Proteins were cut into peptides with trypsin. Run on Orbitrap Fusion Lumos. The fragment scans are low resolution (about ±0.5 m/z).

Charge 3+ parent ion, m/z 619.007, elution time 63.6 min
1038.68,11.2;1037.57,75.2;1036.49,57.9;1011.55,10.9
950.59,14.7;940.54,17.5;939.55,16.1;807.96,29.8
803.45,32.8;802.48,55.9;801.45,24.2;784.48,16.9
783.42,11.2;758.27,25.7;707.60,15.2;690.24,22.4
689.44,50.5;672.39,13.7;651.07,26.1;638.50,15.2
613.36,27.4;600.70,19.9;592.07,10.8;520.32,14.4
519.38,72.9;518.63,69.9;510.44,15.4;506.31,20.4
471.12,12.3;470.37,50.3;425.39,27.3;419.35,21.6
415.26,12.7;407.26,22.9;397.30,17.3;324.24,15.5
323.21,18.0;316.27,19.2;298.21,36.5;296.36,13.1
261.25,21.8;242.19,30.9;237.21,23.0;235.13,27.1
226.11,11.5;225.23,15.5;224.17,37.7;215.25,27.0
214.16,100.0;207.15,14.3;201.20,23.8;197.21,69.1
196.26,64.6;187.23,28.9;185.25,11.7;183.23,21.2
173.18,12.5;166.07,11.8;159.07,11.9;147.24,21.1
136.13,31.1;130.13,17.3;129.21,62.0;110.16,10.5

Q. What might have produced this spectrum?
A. QIVTLTYPHIGNVGTNK (99%)

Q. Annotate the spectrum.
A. H immonium at 110.16 | y1-H2O at 129.21 | Y immonium at 136.13 | y1 at 147.24 | a2 at 214.16 | b2-H2O at 224.17 | b2 at 242.19 | y2 at 261.25 | b3-H2O at 323.21 | y4 at 419.35 | y9²⁺ at 470.37 | y11²⁺ at 600.70 | parent-H2O³⁺ at 613.36 | b6-H2O at 638.50 | y12²⁺ at 651.07 | y7-NH3 at 672.39 | y7 at 689.44 | y13²⁺ at 707.60 | y14²⁺ at 758.27 | b7-H2O at 801.45 | y8 at 802.48 | y8 M+1 at 803.45 | y9 at 939.55 | y10 at 1036.49